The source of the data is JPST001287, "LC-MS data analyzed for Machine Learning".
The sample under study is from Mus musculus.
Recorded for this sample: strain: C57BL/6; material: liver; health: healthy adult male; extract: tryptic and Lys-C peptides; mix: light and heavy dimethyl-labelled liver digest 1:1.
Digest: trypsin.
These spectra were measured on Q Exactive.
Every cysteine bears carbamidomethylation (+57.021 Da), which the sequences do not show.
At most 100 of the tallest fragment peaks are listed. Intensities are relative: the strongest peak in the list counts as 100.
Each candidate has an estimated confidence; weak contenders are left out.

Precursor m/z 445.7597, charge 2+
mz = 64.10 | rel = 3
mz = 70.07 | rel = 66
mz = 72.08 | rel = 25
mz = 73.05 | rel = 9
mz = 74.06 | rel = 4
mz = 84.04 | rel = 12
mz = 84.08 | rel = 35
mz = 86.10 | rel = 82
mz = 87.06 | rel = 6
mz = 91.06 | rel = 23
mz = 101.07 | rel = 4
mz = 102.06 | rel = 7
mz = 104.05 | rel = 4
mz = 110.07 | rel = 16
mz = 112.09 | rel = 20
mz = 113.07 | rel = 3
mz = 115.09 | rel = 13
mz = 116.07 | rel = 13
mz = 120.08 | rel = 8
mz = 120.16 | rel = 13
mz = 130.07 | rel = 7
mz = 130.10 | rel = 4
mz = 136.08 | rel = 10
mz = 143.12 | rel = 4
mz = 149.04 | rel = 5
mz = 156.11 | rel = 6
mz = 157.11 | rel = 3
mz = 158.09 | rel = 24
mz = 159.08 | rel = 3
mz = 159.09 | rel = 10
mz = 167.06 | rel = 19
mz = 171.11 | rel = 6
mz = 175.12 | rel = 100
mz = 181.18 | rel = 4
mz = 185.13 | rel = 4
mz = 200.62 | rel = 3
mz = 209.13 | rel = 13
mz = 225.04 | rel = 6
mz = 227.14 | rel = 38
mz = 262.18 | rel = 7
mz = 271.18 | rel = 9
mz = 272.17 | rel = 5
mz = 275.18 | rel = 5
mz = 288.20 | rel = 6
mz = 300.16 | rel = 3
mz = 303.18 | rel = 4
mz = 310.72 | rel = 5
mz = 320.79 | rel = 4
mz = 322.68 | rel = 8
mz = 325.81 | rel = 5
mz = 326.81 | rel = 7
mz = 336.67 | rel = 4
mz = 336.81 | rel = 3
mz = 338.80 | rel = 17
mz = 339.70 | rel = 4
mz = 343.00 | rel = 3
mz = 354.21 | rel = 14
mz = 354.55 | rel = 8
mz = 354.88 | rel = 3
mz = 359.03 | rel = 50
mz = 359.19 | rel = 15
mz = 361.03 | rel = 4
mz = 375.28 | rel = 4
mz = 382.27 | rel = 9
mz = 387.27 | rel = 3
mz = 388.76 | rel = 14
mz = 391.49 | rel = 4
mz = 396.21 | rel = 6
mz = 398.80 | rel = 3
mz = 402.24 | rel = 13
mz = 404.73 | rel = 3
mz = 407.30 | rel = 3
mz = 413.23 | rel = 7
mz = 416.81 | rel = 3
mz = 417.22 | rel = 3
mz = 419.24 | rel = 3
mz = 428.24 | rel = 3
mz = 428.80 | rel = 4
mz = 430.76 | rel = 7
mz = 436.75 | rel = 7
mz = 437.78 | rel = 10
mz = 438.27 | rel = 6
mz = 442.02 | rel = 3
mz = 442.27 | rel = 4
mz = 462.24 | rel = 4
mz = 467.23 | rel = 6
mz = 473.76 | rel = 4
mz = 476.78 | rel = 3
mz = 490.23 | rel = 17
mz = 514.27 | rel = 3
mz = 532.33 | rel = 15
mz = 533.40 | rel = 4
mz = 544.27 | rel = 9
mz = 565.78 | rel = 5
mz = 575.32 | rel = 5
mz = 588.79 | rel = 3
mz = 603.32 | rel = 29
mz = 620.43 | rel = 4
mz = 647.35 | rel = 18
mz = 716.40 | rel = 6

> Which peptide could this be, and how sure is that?
SK(me2)DMIIR [highly likely, 90%]

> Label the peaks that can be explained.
{"y_1": 175.12, "immonium L/I": 86.10, "b_2-NH3": 227.14, "b_5": 603.32, "y_1-NH3": 158.09, "immonium R-NH3": 112.09, "y_5": 647.35, "b_4": 490.23, "y_4": 532.33, "b_3": 359.19, "y_6 2+": 402.24, "y_2-NH3": 271.18, "parent-H2O 2+": 436.75, "b_6": 716.40, "y_2": 288.20, "a_5": 575.32, "immonium M": 104.05, "a_4": 462.24, "y_1-H2O": 157.11}

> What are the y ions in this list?
y1, y2, y4, y5 and y6.

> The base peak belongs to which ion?
At m/z 175.12: y_1, corresponding to the last residue (R), charge 1+.

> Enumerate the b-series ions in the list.
b3, b4, b5 and b6.